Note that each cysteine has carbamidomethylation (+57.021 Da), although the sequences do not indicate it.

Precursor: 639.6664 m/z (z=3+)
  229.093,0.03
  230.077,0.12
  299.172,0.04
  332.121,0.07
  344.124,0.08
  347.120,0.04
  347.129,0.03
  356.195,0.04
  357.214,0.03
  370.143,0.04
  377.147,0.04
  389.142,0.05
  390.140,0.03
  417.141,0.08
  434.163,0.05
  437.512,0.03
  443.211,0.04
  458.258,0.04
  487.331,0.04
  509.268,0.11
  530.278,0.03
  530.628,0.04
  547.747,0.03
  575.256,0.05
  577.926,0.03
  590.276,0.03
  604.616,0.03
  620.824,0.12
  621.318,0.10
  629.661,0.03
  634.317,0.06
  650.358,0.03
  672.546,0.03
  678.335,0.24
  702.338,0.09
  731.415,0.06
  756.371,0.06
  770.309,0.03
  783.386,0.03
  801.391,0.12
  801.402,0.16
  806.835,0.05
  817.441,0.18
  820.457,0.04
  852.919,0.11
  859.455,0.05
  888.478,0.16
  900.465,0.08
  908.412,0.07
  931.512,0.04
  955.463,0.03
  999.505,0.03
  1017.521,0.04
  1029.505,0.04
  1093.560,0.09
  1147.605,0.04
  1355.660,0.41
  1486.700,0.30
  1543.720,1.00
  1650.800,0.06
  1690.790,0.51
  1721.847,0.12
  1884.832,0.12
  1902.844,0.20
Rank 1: DKTIEDVVEASDQLNLK - near certain
Mods: none
Chemical formula: C81H137N21O32
Error: +1.8 ppm
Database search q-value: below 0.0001
Precursor neutral mass: 1915.977 Da
Explained peaks:
- b14, 1543.720
- y7, 817.441
- y8, 888.478
- b7, 801.402
- y9^2+, 509.268
- b6, 702.338
- b8, 900.465
- y9, 1017.521
- b9, 1029.505
- y4, 487.331
- internal EDVV, 443.211
- internal QLN, 356.195
- b4, 458.258
- b7-H2O, 783.386
- y9-H2O, 999.505
- y3-NH3, 357.214
Probable co-eluting peptide: DNFGMDFYALRDEAQK, charge 3, m/z 640.62; its peaks: b2 230.077, b3 377.147, y5 590.276, y9 1093.560, y11 1355.660, y12 1486.700, y14 1690.790

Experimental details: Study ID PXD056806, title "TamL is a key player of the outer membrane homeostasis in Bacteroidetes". The material is from Flavobacterium johnsoniae. Outer membrane or OMV proteins digested by FASP with trypsin; nanoLC (C18 Aurora 25 cm, 60 min gradient) on timsTOF Pro with DDA-PASEF. Recorded for this sample: medium: CYE medium. Digestion of the proteins employed trypsin. Recorded on timsTOF Pro.